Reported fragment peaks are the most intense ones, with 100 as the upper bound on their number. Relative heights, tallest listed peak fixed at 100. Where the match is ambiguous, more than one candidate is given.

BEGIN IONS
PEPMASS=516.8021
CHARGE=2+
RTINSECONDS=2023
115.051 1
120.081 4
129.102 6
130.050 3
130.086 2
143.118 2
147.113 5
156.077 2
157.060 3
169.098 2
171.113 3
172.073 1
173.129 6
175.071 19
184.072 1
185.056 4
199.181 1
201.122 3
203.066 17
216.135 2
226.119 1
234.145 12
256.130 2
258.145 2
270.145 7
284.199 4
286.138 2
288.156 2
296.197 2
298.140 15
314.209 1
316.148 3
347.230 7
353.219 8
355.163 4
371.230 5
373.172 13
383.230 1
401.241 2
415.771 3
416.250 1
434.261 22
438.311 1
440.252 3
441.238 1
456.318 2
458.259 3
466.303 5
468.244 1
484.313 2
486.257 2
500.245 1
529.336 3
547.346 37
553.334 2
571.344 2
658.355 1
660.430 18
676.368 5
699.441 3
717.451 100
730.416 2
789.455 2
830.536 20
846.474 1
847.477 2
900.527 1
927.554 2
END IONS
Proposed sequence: DSLGILSLSK
P(correct): 99%
Lower-ranked matches: n/a
Mods: none
Mass error: +3.3 ppm
Explained intensity: 82%
Bonds covered: 8 of 9
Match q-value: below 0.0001
Species: Cellulophaga lytica
Precursor neutral mass: 1031.590 Da
Annotation:
y(1)-H2O 129.102
y(1)-NH3 130.086
int LG-CO 143.118
y(1) 147.113
int LG 171.113
int SL-CO 173.129
a(2) 175.071
b(2)-H2O 185.056
int SL 201.122
b(2) 203.066
y(2)-H2O 216.135
y(2) 234.145
int SLG 258.145
int LGI 284.199
a(3) 288.156
int ILS-H2O 296.197
b(3)-H2O 298.140
int ILS 314.209
b(3) 316.148
y(3) 347.230
b(4)-H2O 355.163
int SLGI 371.230
b(4) 373.172
int LSLS 401.241
y(8)++ 415.771
y(4)-H2O 416.250
y(4) 434.261
a(5) 458.259
b(5)-H2O 468.244
b(5) 486.257
y(5)-H2O 529.336
y(5) 547.346
y(6) 660.430
y(7)-H2O 699.441
y(7) 717.451
y(8) 830.536

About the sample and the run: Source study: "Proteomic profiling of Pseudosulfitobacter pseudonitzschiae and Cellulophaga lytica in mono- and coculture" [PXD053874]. Species listed for the study: Cellulophaga lytica and Pseudosulfitobacter pseudonitzschiae. Sample details: material: cells from agar colonies; medium: RMAR agar (1.2% agar). For digestion, trypsin was used. Setup: Orbitrap Exploris 480, HCD.